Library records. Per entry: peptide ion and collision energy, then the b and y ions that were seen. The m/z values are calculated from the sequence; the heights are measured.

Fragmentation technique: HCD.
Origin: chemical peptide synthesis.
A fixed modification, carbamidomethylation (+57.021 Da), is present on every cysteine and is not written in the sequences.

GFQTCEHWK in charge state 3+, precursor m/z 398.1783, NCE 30
147.113, 0.91 y1
205.097, 0.32 b2
333.192, 1.00 y2
380.166, 0.38 y5++
430.690, 0.45 y6++
470.251, 0.47 y3
599.294, 0.32 y4
759.324, 0.52 y5
860.372, 0.16 y6

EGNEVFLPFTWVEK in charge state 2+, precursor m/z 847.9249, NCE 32
147.113, 0.03 y1
187.071, 0.03 b2
276.155, 0.07 y2
301.114, 0.20 b3
375.224, 0.09 y3
430.157, 0.24 b4
453.740, 0.02 y7++
510.282, 0.01 y8++
529.225, 0.07 b5
561.303, 0.17 y4
662.351, 0.16 y5
676.294, 0.04 b6
789.378, 0.03 b7
809.419, 0.04 y6
906.472, 1.00 y7
1019.556, 0.29 y8
1134.547, 0.01 b10
1166.625, 0.52 y9
1265.693, 0.13 y10
1394.735, 0.03 y11

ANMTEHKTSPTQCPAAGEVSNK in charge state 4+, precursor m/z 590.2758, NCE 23
147.113, 0.05 y1
317.164, 0.04 y6++
348.188, 0.04 y3
352.682, 0.06 y7++
436.727, 0.34 y9++
442.875, 0.05 b12+++
447.256, 0.13 y4
496.219, 0.34 b13+++
528.570, 0.08 b14+++
552.249, 0.14 b15+++
575.928, 0.10 b16+++
580.772, 0.12 y11++
633.320, 0.47 y6
663.809, 0.34 b12++
704.357, 0.56 y7
743.824, 1.00 b13++
775.394, 0.06 y8
827.869, 0.33 b15++
863.388, 0.10 b16++
872.447, 0.26 y9
956.420, 0.07 b18++
1032.478, 0.05 y10

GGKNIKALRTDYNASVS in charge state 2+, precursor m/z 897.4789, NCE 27
205.118, 0.03 y2
243.145, 0.05 b3
292.150, 0.01 y3
357.188, 0.10 b4
363.187, 0.01 y4
470.272, 0.17 b5
477.230, 0.01 y5
577.836, 0.04 b11++
598.367, 0.06 b6
640.294, 0.03 y6
659.367, 0.04 b12++
669.404, 0.03 b7
716.389, 0.16 b13++
751.907, 0.38 b14++
776.410, 0.04 y14++
782.488, 0.03 b8
795.423, 0.62 b15++
840.457, 0.02 y15++
844.958, 1.00 b16++
868.968, 0.01 y16++
938.589, 0.04 b9
1012.469, 0.05 y9
1039.637, 0.01 b10
1125.553, 0.06 y10
1154.664, 0.08 b11
1196.591, 0.12 y11
1317.727, 0.02 b12
1324.686, 0.10 y12
1431.770, 0.01 b13
1437.770, 0.02 y13
1502.807, 0.01 b14
1551.812, 0.02 y14
1589.839, 0.01 b15